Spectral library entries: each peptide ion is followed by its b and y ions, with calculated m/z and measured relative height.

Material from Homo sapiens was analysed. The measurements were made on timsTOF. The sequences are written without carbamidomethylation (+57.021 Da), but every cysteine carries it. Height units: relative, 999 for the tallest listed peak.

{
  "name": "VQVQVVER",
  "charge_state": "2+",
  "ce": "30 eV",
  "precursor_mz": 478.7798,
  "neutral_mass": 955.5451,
  "mass_to_charge": [304.16,327.20,403.23,455.26,502.30,630.36,729.43,857.48],
  "intensity": [191,307,237,366,261,711,999,215],
  "ion": ["y2","b3","y3","b4","y4","y5","y6","y7"]
}

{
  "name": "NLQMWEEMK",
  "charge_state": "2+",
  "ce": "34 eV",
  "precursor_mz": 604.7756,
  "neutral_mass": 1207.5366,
  "mass_to_charge": [228.13,278.15,356.19,407.20,487.23,536.24,722.32,853.36,981.42,1094.50],
  "intensity": [290,759,703,285,367,759,347,999,510,51],
  "ion": ["b2","y2","b3","y3","b4","y4","y5","y6","y7","y8"]
}

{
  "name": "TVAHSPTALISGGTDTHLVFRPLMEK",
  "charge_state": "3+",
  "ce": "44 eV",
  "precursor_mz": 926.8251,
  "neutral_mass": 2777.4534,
  "mass_to_charge": [409.22,496.25,568.31,617.33,635.36,685.88,765.39,773.43,822.43,823.91,850.94,878.47,880.45,894.46,920.50,929.99,991.56,1003.52,1019.57,1078.59,1132.65,1142.11,1185.63,1186.64],
  "intensity": [268,737,120,349,999,770,126,306,748,317,530,519,491,262,131,508,235,486,197,49,273,371,470,300],
  "ion": ["b4","b5","b12++","y5","y10++","y11++","b8","y6","y14++","b17++","y15++","b9","b18++","y16++","y7","b19++","b10","b20++","y8","b11","y9","y21++","y22++","b23++"]
}

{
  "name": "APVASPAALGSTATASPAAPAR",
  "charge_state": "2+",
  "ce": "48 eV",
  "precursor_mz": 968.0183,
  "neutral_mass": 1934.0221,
  "mass_to_charge": [339.20,343.21,414.25,426.23,523.29,582.34,665.36,669.37,740.40,778.45,835.47,841.45,912.49,1013.54,1100.57,1157.59,1341.71],
  "intensity": [703,268,897,583,842,999,546,444,398,509,675,92,472,407,370,611,268],
  "ion": ["b4","y3","y4","b5","b6","y6","b8","y7","y8","b9","b10","y9","y10","y11","y12","y13","y15"]
}

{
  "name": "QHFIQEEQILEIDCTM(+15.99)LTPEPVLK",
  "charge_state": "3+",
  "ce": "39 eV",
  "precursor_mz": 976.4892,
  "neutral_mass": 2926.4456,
  "mass_to_charge": [260.20,456.32,456.71,520.74,633.83,652.83,654.34,682.41,698.35,710.35,754.89,766.89,783.38,783.46,831.41,887.95,896.55,912.42,1016.46,1040.48,1043.58,1073.00,1123.53,1144.63,1153.56,1201.60,1266.65,1395.69,1419.69],
  "intensity": [555,642,611,587,761,404,507,999,571,840,824,833,468,500,721,848,380,325,365,690,357,539,420,412,182,507,166,238,547],
  "ion": ["y2","y4","b7++","b8++","b10++","y11++","b5","y6","b11++","y12++","b12++","y13++","b6","y7","y14++","y15++","y8","b7","b16++","b8","y9","b17++","b18++","y10","b9","y20++","b10","b11","y12"]
}

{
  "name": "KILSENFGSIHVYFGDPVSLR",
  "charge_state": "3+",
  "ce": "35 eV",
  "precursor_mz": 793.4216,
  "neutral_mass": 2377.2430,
  "mass_to_charge": [527.27,571.34,571.36,663.36,743.40,745.39,890.47,1012.50,1046.03,1053.54,1069.04],
  "intensity": [514,588,579,999,364,747,551,906,523,448,541],
  "ion": ["y9++","b5","y5","b12++","y7","y13++","y8","y18++","b19++","y9","y19++"]
}

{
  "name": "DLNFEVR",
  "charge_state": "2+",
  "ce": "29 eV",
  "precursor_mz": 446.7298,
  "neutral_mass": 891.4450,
  "mass_to_charge": [274.19,403.23,550.30,664.34,777.43],
  "intensity": [347,222,351,999,195],
  "ion": ["y2","y3","y4","y5","y6"]
}

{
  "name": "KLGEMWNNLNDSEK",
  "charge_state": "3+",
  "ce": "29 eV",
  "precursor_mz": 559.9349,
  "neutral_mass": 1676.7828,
  "mass_to_charge": [242.19,276.16,299.21,363.19,410.20,428.25,478.21,487.23,559.29,592.26,658.31,690.30,705.34,745.37,766.35,819.38,859.41,933.43,973.46],
  "intensity": [111,130,177,235,212,218,303,235,836,999,231,218,400,367,148,340,23,190,150],
  "ion": ["b2","y2","b3","y3","y7++","b4","y4","b8++","b5","y5","b11++","y11++","y6","b6","b13++","y7","b7","y8","b8"]
}

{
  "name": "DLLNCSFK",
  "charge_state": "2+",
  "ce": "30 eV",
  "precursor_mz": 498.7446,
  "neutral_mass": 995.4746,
  "mass_to_charge": [229.12,294.18,381.21,541.24,655.29,768.37],
  "intensity": [475,313,210,999,410,407],
  "ion": ["b2","y2","y3","y4","y5","y6"]
}

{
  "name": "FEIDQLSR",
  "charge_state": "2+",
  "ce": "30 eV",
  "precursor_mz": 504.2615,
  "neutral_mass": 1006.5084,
  "mass_to_charge": [277.12,375.24,503.29,618.32,731.40,746.37,860.45],
  "intensity": [802,700,580,999,973,845,862],
  "ion": ["b2","y3","y4","y5","y6","b6","y7"]
}

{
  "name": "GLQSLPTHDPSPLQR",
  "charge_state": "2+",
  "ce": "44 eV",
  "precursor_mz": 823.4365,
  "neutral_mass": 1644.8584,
  "mass_to_charge": [499.29,513.31,600.35,697.39,697.40,812.43,949.48,1050.53,1147.59],
  "intensity": [539,583,197,219,350,685,204,66,999],
  "ion": ["b5","y4","y5","b7","y6","y7","y8","y9","y10"]
}

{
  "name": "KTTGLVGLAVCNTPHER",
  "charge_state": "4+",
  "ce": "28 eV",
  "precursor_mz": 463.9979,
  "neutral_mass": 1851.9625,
  "mass_to_charge": [377.19,388.22,457.20,501.30,538.27,542.25,600.37,639.32,657.39,753.36,770.48,841.51,913.39,1083.50],
  "intensity": [668,575,999,949,884,503,518,481,589,532,381,453,323,72],
  "ion": ["y6++","b4","y7++","b5","y4","y9++","b6","y5","b7","y6","b8","b9","y7","y9"]
}

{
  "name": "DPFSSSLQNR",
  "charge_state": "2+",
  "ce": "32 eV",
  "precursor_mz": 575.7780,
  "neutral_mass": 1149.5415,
  "mass_to_charge": [360.16,417.22,530.30,534.22,617.34,704.37,791.40,938.47,1035.52],
  "intensity": [220,400,310,323,190,405,999,289,138],
  "ion": ["b3","y3","y4","b5","y5","y6","y7","y8","y9"]
}